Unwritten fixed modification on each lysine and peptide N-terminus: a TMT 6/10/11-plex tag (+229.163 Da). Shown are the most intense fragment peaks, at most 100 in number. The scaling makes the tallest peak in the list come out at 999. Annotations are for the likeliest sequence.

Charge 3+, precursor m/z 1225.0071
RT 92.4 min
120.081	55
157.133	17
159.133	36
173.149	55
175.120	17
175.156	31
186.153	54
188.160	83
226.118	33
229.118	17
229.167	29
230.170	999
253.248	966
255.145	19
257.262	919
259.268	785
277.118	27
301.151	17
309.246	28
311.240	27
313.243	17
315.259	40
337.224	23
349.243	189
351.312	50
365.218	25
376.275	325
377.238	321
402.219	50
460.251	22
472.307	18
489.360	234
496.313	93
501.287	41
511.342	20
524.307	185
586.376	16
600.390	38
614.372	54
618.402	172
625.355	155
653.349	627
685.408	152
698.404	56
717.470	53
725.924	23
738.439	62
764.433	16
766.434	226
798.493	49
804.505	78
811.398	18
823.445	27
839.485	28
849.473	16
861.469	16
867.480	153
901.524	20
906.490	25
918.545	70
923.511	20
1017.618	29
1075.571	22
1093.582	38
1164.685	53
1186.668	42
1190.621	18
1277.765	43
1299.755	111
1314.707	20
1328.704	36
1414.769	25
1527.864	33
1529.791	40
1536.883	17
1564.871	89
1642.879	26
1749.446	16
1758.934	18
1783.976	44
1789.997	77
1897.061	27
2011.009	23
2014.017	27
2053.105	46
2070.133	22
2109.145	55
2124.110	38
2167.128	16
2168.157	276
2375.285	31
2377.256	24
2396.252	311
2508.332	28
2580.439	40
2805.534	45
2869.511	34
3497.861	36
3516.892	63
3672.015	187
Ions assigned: 376.275 y1 +K, 489.360 y2 +I, 618.402 y3 +E, 717.470 y4 +V, 804.505 y5 +S, 918.545 y6 +N, 1017.618 y7 +V, 1164.685 y8 +F, 1277.765 y9 +I, 1414.769 y10 +D(+21.98), 1527.864 y11 +L, 764.433 y11²⁺, 1642.879 y12 +D, 2109.145 y16, 2580.439 y18 +KN, 377.238 b1 +F, 524.307 b2 +F, 653.349 b3 +E, 766.434 b4 +I, 867.480 b5 +T, 1093.582 b7 +PE, 725.924 b8²⁺ +K, 1564.871 b9 +N, 1789.997 b11 +PQ, 2396.252 b16, 1328.704 b18²⁺ +IF, 2869.511 b20 +VN, 600.390 y3-H2O, 901.524 y6-NH3, 849.473 b5-H2O, 1075.571 b7-H2O, 349.243 a1, 496.313 a2, 625.355 a3, 738.439 a4, 839.485 a5, 1536.883 a9, 301.151 int VNS, 685.408 int TPEK, 698.404 int PEKN, 923.511 int PEKNPQ, 120.081 immonium F, 230.170 whole tag
Candidate sequences: {"FFEITPEKNPQLQDLDIFVNSVEIK and a sodium ion in place of a proton (+21.982 Da), position not fixed by the fragments": "probable"}

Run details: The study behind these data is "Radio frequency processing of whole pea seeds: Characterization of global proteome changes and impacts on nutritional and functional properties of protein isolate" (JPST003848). Sample source (organism): Lathyrus oleraceus subsp. oleraceus. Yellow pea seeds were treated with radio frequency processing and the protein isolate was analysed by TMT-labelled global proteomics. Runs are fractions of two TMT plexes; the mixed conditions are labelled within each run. Conditions of this sample: material: seed protein isolate. Proteins were subjected to digestion with trypsin. The peptides were measured on Q Exactive.